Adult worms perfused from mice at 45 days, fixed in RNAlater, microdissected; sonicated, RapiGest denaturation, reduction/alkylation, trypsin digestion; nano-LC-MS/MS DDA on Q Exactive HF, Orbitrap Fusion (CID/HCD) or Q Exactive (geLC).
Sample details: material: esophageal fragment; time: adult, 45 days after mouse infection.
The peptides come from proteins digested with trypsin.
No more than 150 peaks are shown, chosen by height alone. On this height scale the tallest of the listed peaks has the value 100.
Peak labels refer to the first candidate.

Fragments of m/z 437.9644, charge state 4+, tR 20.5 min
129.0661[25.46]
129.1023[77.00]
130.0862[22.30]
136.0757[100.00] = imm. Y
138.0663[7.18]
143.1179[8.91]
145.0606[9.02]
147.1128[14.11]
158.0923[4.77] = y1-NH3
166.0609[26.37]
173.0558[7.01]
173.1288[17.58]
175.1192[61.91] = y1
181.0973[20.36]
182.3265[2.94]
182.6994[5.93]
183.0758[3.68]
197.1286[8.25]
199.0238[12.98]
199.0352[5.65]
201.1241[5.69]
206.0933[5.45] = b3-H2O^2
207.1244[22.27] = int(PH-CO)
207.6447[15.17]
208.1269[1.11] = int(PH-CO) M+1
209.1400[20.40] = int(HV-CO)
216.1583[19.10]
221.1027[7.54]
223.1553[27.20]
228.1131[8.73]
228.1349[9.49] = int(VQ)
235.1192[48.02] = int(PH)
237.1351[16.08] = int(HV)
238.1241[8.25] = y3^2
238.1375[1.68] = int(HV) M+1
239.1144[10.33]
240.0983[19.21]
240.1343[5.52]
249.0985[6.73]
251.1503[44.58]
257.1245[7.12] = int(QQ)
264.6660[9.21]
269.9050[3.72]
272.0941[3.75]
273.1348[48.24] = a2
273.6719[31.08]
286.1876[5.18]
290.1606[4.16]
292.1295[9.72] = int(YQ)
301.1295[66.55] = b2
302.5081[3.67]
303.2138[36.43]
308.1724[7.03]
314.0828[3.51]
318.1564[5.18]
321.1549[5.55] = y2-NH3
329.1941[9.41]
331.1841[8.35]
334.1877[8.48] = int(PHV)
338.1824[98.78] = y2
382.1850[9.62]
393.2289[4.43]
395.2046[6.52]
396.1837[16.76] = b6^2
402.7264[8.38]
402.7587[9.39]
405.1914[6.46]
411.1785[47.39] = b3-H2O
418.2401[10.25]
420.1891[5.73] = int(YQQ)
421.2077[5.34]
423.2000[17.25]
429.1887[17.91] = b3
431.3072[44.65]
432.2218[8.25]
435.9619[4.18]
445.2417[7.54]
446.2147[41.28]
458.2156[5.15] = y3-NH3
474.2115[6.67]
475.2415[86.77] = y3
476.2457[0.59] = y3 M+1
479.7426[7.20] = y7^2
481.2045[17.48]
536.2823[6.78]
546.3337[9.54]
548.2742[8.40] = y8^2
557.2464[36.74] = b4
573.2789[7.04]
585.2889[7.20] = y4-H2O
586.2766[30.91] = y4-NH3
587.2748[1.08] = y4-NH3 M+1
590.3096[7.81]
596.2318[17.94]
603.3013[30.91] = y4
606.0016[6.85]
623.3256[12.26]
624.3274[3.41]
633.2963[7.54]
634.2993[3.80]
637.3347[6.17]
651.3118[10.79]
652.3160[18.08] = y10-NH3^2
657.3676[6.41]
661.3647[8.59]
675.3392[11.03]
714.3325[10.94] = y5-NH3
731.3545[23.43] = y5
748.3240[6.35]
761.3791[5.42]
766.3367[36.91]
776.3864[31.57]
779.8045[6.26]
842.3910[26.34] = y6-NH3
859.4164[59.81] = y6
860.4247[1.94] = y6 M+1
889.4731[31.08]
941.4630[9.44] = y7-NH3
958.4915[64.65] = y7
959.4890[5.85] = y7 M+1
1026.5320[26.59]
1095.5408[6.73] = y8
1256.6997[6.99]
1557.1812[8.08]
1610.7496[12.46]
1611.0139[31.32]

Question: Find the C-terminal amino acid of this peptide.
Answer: Arginine (R).

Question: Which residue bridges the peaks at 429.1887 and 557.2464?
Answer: For a gap of 128.0577, the match is glutamine (Q), with residue mass 128.0586.

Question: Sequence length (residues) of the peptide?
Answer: 13 amino acid residues.

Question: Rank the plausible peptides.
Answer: HYQQPHVQQQHYR (0.99)

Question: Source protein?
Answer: SH2 domain-containing protein (A0A5K4FAP3), residues 1187 to 1199; the same sequence is also encoded elsewhere (other genes: 1).

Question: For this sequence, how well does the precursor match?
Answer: The calculated m/z comes out at 437.9646, for an error of -0.4 ppm.

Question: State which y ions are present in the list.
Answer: y1, y2, y3, y4, y5, y6, y7 and y8.